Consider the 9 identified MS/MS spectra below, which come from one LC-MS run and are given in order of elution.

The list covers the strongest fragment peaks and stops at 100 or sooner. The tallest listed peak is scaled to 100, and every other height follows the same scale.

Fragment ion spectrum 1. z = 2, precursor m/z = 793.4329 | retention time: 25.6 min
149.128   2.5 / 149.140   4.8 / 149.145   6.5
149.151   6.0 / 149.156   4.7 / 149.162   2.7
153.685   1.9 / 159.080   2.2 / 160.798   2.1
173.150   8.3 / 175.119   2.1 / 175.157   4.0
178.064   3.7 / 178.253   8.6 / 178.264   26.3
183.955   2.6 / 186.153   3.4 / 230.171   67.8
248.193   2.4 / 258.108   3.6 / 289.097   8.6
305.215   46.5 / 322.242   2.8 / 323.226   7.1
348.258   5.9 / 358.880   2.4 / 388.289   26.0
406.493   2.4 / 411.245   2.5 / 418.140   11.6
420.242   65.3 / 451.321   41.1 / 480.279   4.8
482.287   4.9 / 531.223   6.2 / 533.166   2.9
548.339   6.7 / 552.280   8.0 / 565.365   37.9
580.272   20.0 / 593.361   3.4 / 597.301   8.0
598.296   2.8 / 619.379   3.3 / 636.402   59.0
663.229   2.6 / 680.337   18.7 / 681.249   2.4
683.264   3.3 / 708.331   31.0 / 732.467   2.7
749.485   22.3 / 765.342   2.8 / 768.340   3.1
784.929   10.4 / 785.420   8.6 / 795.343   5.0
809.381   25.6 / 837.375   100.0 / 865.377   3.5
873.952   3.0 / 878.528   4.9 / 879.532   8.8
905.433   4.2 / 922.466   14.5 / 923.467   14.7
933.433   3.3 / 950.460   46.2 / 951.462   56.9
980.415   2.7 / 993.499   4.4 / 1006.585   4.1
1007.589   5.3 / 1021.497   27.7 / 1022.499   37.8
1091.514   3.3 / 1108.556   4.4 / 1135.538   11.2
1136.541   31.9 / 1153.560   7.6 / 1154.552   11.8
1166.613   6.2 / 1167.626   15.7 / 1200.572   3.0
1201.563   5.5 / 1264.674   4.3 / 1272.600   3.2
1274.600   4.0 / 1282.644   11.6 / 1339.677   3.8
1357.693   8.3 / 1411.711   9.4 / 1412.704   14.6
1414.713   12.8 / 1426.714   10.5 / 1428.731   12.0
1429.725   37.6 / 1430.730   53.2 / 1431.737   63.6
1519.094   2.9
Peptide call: (tmtpro)-DC(cam)QEIANK(tmtpro)
Confidence: 0.99
Lower-ranked matches: n/a
Mods: a TMTpro tag on the N-terminus, carbamidomethylation on C2 and a TMTpro tag on K8
Molecular formula: C54[13C]14H114N14[15N]4O22S
Precursor mass error: +5.4 ppm
Labelled peaks: 451.321 [y1] | 565.365 [y2] | 636.402 [y3] | 749.485 [y4] | 878.528 [y5] | 1006.585 [y6] | 1166.613 [y7] | 420.242 [b1] | 580.272 [b2] | 708.331 [b3] | 837.375 [b4] | 950.460 [b5] | 1021.497 [b6] | 1135.538 [b7] | 548.339 [y2-NH3] | 619.379 [y3-NH3] | 933.433 [b5-NH3] | 552.280 [a2] | 680.337 [a3] | 809.381 [a4] | 922.466 [a5] | 993.499 [a6] | 418.140 [C(cam)QE internal] | 531.223 [C(cam)QEI internal] | 305.215 [tag ion] | 923.467 [a5+i]

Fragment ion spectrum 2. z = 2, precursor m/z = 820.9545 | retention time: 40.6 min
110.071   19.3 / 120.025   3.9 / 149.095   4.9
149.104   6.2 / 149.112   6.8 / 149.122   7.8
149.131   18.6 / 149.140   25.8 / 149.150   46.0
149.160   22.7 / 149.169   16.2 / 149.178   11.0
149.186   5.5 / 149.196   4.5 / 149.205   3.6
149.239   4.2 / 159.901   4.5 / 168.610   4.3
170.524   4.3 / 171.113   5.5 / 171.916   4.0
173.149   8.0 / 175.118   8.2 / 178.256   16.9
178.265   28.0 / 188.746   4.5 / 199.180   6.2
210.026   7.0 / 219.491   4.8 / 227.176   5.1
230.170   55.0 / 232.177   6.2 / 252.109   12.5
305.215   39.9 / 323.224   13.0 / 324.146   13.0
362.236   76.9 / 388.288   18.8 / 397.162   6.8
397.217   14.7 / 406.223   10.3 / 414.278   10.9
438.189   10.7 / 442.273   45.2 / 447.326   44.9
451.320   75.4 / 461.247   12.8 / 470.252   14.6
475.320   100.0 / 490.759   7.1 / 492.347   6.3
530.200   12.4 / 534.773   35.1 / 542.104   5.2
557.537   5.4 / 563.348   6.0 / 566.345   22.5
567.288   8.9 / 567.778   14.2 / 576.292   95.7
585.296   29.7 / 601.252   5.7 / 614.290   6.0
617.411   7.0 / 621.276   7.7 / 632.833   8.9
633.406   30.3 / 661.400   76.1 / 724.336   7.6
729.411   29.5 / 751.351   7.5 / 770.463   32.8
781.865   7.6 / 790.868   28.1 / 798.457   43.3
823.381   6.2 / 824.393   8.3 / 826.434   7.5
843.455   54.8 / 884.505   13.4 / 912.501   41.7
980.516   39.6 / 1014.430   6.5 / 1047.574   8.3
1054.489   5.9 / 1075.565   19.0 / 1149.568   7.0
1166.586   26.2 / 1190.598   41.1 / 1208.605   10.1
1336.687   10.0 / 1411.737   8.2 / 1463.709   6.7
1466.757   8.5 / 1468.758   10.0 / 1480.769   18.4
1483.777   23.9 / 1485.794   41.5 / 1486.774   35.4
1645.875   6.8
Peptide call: (tmtpro)-GIWHNYDK(tmtpro)
Confidence: 0.99
Lower-ranked matches: n/a
Mods: a TMTpro tag on the N-terminus and a TMTpro tag on K8
Molecular formula: C64[13C]14H115N15[15N]4O19
Precursor mass error: -1.4 ppm
Labelled peaks: 451.320 [y1] | 566.345 [y2] | 729.411 [y3] | 843.455 [y4] | 980.516 [y5] | 490.759 [y5²⁺] | 1166.586 [y6] | 362.236 [b1] | 475.320 [b2] | 661.400 [b3] | 798.457 [b4] | 912.501 [b5] | 1075.565 [b6] | 1190.598 [b7] | 826.434 [y4-NH3] | 1149.568 [y6-NH3] | 447.326 [a2] | 633.406 [a3] | 770.463 [a4] | 884.505 [a5] | 1047.574 [a6] | 438.189 [WHN internal] | 530.200 [HNYD internal] | 601.252 [WHNY internal] | 110.071 [imm(H)] | 305.215 [tag ion]

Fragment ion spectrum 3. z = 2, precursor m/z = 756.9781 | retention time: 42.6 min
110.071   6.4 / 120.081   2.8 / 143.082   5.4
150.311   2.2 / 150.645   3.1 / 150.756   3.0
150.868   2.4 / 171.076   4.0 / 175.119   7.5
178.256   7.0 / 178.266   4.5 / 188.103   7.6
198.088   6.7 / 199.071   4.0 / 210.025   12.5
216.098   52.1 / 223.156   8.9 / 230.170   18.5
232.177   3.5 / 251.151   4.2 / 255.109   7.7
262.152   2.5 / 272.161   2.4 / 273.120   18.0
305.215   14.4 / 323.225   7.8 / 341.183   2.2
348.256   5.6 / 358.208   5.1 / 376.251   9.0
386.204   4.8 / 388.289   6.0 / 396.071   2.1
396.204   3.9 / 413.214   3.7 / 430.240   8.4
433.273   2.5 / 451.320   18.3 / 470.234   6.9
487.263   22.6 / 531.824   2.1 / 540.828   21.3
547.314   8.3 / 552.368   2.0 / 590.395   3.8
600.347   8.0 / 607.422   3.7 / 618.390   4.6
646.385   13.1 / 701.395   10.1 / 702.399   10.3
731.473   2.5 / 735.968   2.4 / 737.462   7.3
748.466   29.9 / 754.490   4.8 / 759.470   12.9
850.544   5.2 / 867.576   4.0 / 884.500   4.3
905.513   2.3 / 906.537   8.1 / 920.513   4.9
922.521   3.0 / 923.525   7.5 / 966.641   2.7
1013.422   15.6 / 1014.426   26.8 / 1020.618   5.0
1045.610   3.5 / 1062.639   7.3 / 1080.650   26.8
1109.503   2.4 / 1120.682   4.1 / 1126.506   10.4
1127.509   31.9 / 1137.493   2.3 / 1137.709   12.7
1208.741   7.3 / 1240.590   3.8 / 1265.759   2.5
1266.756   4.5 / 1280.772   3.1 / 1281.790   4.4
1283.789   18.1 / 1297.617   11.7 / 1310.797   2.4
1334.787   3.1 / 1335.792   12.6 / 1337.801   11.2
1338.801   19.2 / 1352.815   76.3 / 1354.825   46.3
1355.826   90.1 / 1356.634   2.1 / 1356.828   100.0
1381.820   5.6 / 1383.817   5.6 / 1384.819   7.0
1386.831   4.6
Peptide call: (tmtpro)-AGNVIFRK(tmtpro)
Confidence: 0.99
Lower-ranked matches: n/a
Mods: a TMTpro tag on the N-terminus and a TMTpro tag on K8
Molecular formula: C57[13C]14H119N15[15N]4O16
Precursor mass error: -1.1 ppm
Labelled peaks: 451.320 [y1] | 607.422 [y2] | 754.490 [y3] | 867.576 [y4] | 966.641 [y5] | 1137.709 [y7] | 376.251 [b1] | 433.273 [b2] | 547.314 [b3] | 646.385 [b4] | 759.470 [b5] | 906.537 [b6] | 1062.639 [b7] | 531.824 [b7²⁺] | 590.395 [y2-NH3] | 737.462 [y3-NH3] | 850.544 [y4-NH3] | 1120.682 [y7-NH3] | 1045.610 [b7-NH3] | 348.256 [a1] | 618.390 [a4] | 731.473 [a5] | 748.466 [precursor-NH3²⁺] | 120.081 [imm(F)] | 305.215 [tag ion]

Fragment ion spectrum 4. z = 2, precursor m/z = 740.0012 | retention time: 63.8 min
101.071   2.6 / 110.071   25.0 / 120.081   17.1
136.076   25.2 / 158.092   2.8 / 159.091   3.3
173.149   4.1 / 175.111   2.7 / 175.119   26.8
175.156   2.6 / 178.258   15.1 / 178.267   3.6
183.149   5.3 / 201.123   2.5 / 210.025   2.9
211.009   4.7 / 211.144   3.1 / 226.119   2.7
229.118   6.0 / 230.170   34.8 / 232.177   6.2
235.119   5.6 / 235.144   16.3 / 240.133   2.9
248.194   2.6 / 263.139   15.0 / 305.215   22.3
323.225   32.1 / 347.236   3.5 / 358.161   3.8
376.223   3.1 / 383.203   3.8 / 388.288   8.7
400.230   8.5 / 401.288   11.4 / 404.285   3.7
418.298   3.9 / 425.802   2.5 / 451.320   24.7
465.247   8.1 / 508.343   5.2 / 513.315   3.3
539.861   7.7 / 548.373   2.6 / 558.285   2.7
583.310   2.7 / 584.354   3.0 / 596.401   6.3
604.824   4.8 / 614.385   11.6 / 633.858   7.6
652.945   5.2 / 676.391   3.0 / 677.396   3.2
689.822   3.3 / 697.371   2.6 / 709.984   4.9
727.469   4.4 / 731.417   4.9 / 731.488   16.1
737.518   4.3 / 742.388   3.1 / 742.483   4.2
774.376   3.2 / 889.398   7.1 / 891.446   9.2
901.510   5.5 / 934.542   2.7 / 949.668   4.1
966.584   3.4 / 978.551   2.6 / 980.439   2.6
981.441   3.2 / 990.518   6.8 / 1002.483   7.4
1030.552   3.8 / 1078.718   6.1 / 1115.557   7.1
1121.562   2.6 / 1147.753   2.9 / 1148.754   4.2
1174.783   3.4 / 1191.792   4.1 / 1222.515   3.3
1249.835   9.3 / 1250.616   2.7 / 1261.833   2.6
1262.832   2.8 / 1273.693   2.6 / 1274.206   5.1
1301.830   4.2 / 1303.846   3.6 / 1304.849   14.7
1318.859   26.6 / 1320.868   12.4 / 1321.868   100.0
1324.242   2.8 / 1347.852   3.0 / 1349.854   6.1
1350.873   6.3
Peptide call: (tmtpro)-K(tmtpro)LVELLR
Confidence: 0.85
Lower-ranked matches: n/a
Mods: a TMTpro tag on the N-terminus and a TMTpro tag on K1
Molecular formula: C56[13C]14H125N13[15N]4O16
Precursor mass error: +2.5 ppm
Labelled peaks: 175.119 [y1] | 401.288 [y3] | 742.483 [y6] | 737.518 [b1] | 949.668 [b3] | 1078.718 [b4] | 539.861 [b4²⁺] | 1191.792 [b5] | 596.401 [b5²⁺] | 652.945 [b6²⁺] | 158.092 [y1-NH3] | 1174.783 [b5-NH3] | 731.488 [precursor-NH3²⁺] | 305.215 [tag ion]

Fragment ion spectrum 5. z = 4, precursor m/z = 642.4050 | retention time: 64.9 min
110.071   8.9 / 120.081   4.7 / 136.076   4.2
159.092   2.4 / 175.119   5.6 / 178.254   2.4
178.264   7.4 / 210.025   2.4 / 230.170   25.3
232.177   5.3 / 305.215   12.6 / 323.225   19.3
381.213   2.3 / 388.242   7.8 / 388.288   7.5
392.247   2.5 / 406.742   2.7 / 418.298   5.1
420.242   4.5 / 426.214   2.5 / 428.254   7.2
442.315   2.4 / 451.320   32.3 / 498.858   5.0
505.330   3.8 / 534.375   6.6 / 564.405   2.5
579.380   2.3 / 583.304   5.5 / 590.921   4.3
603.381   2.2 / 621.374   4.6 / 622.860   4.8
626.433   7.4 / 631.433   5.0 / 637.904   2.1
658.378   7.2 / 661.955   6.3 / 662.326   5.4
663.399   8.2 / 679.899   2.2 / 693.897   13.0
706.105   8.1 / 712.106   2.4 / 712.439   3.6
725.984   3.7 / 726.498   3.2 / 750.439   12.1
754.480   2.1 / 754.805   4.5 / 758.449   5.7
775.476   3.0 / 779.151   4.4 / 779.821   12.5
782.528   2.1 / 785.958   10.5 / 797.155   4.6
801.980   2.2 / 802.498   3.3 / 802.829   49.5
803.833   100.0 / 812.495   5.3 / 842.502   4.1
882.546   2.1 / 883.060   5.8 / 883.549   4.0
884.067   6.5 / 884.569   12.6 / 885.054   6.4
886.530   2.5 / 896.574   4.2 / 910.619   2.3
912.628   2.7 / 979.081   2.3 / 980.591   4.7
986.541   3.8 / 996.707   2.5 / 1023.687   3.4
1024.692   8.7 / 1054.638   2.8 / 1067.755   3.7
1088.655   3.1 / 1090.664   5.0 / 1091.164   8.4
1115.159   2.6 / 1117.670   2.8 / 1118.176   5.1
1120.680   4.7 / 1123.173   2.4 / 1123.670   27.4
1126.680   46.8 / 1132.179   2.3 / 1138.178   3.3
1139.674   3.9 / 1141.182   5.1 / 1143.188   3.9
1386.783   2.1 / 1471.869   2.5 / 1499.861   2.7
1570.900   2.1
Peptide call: (tmtpro)-SINRPMLQAAIALK(tmtpro)K(tmtpro)
Confidence: 0.99
Lower-ranked matches: n/a
Mods: a TMTpro tag on the N-terminus, a TMTpro tag on K14 and a TMTpro tag on K15
Molecular formula: C97[13C]21H207N25[15N]6O28S
Precursor mass error: -2.5 ppm
Labelled peaks: 451.320 [y1] | 442.315 [y2²⁺] | 996.707 [y3] | 498.858 [y3²⁺] | 1067.755 [y4] | 534.375 [y4²⁺] | 590.921 [y5²⁺] | 626.433 [y6²⁺] | 661.955 [y7²⁺] | 725.984 [y8²⁺] | 782.528 [y9²⁺] | 896.574 [y11²⁺] | 392.247 [b1] | 505.330 [b2] | 775.476 [b4] | 388.242 [b4²⁺] | 622.860 [b8²⁺] | 658.378 [b9²⁺] | 1386.783 [b10] | 693.897 [b10²⁺] | 1499.861 [b11] | 750.439 [b11²⁺] | 1570.900 [b12] | 785.958 [b12²⁺] | 842.502 [b13²⁺] | 706.105 [b14³⁺] | 758.449 [b4-NH3] | 428.254 [b5-NH3²⁺] | 986.541 [b6-NH3] | 1471.869 [a11] | 637.904 [precursor-H2O⁴⁺] | 305.215 [tag ion]

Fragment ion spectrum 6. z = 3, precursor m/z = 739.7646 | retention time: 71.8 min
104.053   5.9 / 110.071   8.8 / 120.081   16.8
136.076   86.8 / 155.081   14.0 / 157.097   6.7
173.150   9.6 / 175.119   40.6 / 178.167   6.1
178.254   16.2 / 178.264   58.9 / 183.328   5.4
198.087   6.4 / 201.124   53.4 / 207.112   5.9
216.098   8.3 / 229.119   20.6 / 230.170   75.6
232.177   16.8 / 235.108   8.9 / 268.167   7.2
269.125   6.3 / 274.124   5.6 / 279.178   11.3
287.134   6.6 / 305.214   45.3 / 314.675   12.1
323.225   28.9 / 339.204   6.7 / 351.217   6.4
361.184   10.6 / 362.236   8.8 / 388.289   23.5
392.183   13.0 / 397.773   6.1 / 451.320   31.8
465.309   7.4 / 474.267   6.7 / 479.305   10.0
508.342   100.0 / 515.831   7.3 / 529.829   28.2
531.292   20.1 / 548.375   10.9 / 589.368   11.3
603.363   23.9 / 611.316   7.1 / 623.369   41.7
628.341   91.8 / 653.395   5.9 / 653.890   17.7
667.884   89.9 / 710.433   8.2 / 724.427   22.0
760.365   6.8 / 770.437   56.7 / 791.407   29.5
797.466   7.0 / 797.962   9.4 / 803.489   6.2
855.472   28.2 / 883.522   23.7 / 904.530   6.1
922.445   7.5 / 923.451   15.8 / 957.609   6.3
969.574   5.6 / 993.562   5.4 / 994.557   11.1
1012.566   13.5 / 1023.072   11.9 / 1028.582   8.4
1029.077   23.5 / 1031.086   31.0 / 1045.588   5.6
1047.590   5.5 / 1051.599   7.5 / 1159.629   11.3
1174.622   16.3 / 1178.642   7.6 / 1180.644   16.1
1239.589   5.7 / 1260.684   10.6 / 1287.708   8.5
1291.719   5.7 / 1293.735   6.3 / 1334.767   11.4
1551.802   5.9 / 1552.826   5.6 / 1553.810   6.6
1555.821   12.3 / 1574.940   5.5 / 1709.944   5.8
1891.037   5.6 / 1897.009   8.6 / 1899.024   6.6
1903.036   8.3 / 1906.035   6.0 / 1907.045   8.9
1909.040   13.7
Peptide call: (tmtpro)-GK(tmtpro)YTFEIFDGK(tmtpro)
Confidence: 0.99
Lower-ranked matches: n/a
Mods: a TMTpro tag on the N-terminus, a TMTpro tag on K2 and a TMTpro tag on K11
Molecular formula: C86[13C]21H164N16[15N]6O27
Precursor mass error: +2.6 ppm
Labelled peaks: 451.320 [y1] | 508.342 [y2] | 623.369 [y3] | 770.437 [y4] | 883.522 [y5] | 1012.566 [y6] | 1159.629 [y7] | 1260.684 [y8] | 362.236 [b1] | 397.773 [b2²⁺] | 957.609 [b3] | 479.305 [b3²⁺] | 529.829 [b4²⁺] | 603.363 [b5²⁺] | 1334.767 [b6] | 667.884 [b6²⁺] | 724.427 [b7²⁺] | 797.962 [b8²⁺] | 1709.944 [b9] | 855.472 [b9²⁺] | 994.557 [y6-H2O] | 120.081 [imm(F)] | 136.076 [imm(Y)] | 305.214 [tag ion]

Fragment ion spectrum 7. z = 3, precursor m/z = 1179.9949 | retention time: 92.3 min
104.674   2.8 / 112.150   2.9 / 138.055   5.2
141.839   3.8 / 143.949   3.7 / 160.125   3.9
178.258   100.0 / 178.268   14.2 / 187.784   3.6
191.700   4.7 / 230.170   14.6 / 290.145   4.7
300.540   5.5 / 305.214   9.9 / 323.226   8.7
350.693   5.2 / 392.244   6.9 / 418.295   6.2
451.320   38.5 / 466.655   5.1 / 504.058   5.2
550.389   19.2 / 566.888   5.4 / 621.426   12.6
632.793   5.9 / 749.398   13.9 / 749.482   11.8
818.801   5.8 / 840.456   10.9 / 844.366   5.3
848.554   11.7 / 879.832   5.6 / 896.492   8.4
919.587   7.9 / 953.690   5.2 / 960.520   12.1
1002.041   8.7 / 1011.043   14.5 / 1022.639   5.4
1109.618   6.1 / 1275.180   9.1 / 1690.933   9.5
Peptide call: (tmtpro)-SLEDALNRTSSVTLQTITAQNAAVQAVK(tmtpro)
Confidence: 0.90
Lower-ranked matches: n/a
Mods: a TMTpro tag on the N-terminus and a TMTpro tag on K28
Molecular formula: C139[13C]14H263N39[15N]4O51
Precursor mass error: -0.9 ppm
Labelled peaks: 451.320 [y1] | 550.389 [y2] | 621.426 [y3] | 749.482 [y4] | 848.554 [y5] | 919.587 [y6] | 392.244 [b1] | 749.398 [b4] | 896.492 [b14²⁺] | 960.520 [b15²⁺] | 1011.043 [b16²⁺] | 1002.041 [b16-H2O²⁺] | 305.214 [tag ion]

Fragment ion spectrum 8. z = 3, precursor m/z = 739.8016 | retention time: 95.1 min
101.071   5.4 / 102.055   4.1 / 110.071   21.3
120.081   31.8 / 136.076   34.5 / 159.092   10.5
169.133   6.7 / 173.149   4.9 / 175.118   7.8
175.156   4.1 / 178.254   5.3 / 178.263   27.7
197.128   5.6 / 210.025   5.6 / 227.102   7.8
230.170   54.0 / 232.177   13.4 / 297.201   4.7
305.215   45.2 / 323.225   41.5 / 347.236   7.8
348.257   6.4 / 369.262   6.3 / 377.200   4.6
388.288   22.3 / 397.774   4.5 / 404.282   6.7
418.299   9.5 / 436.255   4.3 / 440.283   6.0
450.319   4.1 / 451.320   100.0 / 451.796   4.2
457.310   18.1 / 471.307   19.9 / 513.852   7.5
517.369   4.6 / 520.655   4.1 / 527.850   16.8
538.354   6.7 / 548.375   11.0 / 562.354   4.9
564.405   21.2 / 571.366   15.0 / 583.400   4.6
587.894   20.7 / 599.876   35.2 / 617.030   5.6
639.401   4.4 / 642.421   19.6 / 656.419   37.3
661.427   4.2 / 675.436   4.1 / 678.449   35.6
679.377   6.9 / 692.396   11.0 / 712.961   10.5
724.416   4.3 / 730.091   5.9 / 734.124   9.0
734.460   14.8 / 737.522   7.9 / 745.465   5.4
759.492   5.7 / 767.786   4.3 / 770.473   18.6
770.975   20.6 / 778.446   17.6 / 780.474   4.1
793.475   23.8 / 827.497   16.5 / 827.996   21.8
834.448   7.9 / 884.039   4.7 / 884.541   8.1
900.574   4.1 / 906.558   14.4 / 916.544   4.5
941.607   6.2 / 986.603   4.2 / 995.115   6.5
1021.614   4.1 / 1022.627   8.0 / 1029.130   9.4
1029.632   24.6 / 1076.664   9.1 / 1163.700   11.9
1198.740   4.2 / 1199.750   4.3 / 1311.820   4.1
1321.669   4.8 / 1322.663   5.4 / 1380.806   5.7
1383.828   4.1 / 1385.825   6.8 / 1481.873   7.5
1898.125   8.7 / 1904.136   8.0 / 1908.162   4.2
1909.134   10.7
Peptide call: (tmtpro)-K(tmtpro)GFLSGLLDNIK(tmtpro)
Confidence: 0.99
Lower-ranked matches: n/a
Mods: a TMTpro tag on the N-terminus, a TMTpro tag on K1 and a TMTpro tag on K12
Molecular formula: C84[13C]21H176N18[15N]6O26
Precursor mass error: +5.2 ppm
Labelled peaks: 451.320 [y1] | 564.405 [y2] | 678.449 [y3] | 793.475 [y4] | 906.558 [y5] | 1076.664 [y7] | 1163.700 [y8] | 737.522 [b1] | 369.262 [b1²⁺] | 397.774 [b2²⁺] | 941.607 [b3] | 471.307 [b3²⁺] | 527.850 [b4²⁺] | 571.366 [b5²⁺] | 1198.740 [b6] | 599.876 [b6²⁺] | 1311.820 [b7] | 656.419 [b7²⁺] | 712.961 [b8²⁺] | 770.473 [b9²⁺] | 827.497 [b10²⁺] | 884.039 [b11²⁺] | 661.427 [y3-NH3] | 734.124 [precursor-NH3³⁺] | 120.081 [imm(F)] | 305.215 [tag ion] | 734.460 [precursor-NH3³⁺+i] | 770.975 [b9²⁺+i] | 827.996 [b10²⁺+i] | 884.541 [b11²⁺+i] | 1199.750 [b6+i]

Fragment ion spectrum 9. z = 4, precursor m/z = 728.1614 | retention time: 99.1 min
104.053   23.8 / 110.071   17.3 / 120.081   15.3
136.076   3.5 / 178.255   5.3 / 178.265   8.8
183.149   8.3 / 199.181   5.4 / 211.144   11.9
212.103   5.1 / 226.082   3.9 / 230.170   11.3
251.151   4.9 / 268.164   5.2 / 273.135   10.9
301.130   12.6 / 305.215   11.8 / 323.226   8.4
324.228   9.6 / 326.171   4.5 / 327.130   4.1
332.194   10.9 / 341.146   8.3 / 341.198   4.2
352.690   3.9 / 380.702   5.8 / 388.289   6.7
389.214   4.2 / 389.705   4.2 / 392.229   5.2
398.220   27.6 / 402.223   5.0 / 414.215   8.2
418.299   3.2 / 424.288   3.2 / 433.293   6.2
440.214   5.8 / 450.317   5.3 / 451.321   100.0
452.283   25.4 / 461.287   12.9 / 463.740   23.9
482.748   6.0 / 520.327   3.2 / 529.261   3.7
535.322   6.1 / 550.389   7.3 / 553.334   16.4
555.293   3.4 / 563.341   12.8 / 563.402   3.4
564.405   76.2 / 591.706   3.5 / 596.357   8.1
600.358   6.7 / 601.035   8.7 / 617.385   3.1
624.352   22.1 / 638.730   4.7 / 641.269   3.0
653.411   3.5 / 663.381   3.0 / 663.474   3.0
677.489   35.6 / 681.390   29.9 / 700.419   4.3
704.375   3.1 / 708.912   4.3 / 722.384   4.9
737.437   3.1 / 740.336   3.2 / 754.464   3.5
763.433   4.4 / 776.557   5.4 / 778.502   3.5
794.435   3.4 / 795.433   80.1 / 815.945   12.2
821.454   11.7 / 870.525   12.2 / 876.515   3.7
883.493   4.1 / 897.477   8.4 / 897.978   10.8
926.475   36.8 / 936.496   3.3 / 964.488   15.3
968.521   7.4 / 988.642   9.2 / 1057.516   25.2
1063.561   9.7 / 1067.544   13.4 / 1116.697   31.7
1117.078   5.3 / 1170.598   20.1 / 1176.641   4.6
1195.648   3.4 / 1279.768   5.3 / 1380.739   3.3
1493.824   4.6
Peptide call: (tmtpro)-FTQNMMLPIIHYPNEVIIK(tmtpro)
Confidence: 0.99
Lower-ranked matches: n/a
Mods: a TMTpro tag on the N-terminus and a TMTpro tag on K19
Molecular formula: C123[13C]14H219N27[15N]4O33S2
Precursor mass error: -1.3 ppm
Labelled peaks: 451.321 [y1] | 564.405 [y2] | 677.489 [y3] | 776.557 [y4] | 1116.697 [y7] | 1279.768 [y8] | 708.912 [y9²⁺] | 870.525 [y12²⁺] | 452.283 [b1] | 553.334 [b2] | 681.390 [b3] | 795.433 [b4] | 926.475 [b5] | 1057.516 [b6] | 1170.598 [b7] | 1380.739 [b9] | 1493.824 [b10] | 815.945 [b11²⁺] | 897.477 [b12²⁺] | 1067.544 [b15²⁺] | 1117.078 [b16²⁺] | 535.322 [b2-H2O] | 663.381 [b3-H2O] | 424.288 [a1] | 183.149 [LP-CO internal] | 211.144 [LP internal] | 212.103 [PN internal] | 251.151 [IH internal] | 273.135 [HY-CO internal] | 301.130 [HY internal] | 324.228 [LPI internal] | 341.146 [PNE internal] | 414.215 [IHY internal] | 440.214 [PNEV internal] | 461.287 [PIIH internal] | 624.352 [PIIHY internal] | 104.053 [imm(M)] | 110.071 [imm(H)] | 120.081 [imm(F)] | 136.076 [imm(Y)] | 305.215 [tag ion] | 897.978 [b12²⁺+i]

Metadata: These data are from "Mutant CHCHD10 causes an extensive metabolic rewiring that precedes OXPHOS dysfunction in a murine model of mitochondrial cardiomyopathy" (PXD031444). The sample was prepared from Mus musculus. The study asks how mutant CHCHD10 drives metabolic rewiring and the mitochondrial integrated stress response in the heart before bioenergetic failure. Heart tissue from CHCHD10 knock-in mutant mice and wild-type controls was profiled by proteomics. Sample conditions: material: heart. The digesting enzyme was trypsin. Recorded with HCD fragmentation (instrument: Orbitrap Fusion Lumos).